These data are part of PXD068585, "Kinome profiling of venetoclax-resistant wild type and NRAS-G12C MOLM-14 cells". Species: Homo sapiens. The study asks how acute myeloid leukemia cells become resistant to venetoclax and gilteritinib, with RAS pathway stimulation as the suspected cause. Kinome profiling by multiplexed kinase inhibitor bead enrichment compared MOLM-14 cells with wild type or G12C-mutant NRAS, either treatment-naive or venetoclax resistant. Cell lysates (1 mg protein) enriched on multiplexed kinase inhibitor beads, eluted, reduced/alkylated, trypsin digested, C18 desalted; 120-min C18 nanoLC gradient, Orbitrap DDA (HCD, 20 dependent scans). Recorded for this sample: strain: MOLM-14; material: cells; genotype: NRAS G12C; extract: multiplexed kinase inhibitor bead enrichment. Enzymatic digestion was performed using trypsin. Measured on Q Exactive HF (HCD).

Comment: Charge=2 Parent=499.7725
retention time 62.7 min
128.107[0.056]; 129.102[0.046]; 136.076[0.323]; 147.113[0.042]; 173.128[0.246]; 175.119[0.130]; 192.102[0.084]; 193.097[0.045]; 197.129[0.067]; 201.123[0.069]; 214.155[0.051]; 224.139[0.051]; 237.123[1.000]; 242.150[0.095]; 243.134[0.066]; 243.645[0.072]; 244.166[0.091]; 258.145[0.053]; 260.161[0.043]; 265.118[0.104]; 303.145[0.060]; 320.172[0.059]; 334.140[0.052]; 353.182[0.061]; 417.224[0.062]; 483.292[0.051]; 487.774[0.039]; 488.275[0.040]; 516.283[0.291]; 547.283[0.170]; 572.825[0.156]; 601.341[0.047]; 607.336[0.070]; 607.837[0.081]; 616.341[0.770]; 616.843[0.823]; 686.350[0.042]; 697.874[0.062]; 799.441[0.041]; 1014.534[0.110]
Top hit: (ac)-IQNGAQGIR, probability 30% / none of these, probability 70%
Peak identities:
175.119  y1
601.341  y6
128.107  a1